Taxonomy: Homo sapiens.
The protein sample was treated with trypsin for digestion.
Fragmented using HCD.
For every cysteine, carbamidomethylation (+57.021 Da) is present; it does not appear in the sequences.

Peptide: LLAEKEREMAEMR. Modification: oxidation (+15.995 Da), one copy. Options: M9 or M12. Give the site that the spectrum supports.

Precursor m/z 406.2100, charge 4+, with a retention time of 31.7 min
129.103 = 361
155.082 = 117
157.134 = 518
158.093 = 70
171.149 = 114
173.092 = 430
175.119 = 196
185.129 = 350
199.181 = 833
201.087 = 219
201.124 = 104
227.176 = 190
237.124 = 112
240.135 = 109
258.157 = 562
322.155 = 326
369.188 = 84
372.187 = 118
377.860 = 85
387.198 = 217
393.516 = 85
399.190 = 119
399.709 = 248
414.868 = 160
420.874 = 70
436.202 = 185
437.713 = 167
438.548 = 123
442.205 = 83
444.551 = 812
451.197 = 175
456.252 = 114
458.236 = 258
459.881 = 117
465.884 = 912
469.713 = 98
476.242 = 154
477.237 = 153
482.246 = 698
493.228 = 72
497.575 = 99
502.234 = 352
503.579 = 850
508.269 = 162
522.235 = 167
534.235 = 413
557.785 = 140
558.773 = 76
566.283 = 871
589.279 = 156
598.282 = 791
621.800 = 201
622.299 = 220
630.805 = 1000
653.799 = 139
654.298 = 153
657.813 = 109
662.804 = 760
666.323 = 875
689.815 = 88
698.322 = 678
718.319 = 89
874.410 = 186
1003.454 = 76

There is a fit between y2 at 322.155, y3 at 451.197 and y4 at 522.235 and M12, and none between y2 at 322.155, y3 at 451.197 and y4 at 522.235 and M9. It sits on M12: LLAEKEREMAEM[Oxidation]R.

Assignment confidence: 0.90
Peak assignments:
m/z 158.093: y1-NH3
m/z 175.119: y1
m/z 199.181: a2
m/z 227.176: b2
m/z 258.157: y2-CH4SO
m/z 322.155: y2
m/z 387.198: y3-CH4SO
m/z 399.190: y9(3+)
m/z 437.713: y7-CH4SO(2+)
m/z 442.205: y10(3+)
m/z 451.197: y3
m/z 458.236: y4-CH4SO
m/z 465.884: y11(3+)
m/z 469.713: y7(2+)
m/z 502.234: y8-CH4SO(2+)
m/z 503.579: y12(3+)
m/z 522.235: y4
m/z 534.235: y8(2+)
m/z 566.283: y9-CH4SO(2+)
m/z 589.279: y9-H2O(2+)
m/z 598.282: y9(2+)
m/z 630.805: y10-CH4SO(2+)
m/z 653.799: y10-H2O(2+)
m/z 654.298: y10-H2O(2+) isotope
m/z 662.804: y10(2+)
m/z 666.323: y11-CH4SO(2+)
m/z 689.815: y11-NH3(2+)
m/z 698.322: y11(2+)
m/z 718.319: y6-CH4SO